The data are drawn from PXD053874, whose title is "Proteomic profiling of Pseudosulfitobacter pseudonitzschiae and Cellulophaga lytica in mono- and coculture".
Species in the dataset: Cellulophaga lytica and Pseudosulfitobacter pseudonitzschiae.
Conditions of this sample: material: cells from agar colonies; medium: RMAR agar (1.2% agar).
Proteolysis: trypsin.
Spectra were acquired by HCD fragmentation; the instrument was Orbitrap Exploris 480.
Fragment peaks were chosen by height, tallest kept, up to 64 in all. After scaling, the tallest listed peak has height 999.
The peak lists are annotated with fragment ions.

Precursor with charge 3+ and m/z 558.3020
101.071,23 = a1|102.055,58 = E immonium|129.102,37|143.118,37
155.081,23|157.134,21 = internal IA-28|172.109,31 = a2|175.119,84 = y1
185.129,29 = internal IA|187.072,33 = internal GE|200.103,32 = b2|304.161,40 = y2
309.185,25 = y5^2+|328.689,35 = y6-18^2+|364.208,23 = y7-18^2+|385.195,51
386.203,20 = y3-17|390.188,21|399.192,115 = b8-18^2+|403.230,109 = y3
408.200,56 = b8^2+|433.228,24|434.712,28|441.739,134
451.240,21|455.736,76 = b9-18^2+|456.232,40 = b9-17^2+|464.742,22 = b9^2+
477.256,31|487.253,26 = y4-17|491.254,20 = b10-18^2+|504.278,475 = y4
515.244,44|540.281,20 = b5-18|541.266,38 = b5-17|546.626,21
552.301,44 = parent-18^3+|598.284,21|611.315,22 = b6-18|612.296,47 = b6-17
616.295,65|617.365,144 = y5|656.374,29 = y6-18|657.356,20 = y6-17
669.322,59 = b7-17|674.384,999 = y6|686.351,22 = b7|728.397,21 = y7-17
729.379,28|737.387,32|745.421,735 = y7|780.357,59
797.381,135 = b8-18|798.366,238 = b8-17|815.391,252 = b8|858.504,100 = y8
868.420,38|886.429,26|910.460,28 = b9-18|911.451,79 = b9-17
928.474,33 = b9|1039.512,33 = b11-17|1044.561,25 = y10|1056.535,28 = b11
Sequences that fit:
  QATKEAGEIAGLTVER (confidence 99%)
Modifications: none | Molecular formula: C70H121N21O26 | Monoisotopic mass: 1671.8792 Da | Intensity explained: 86% | Stretches of unproven order: Q1-A2, T3-A6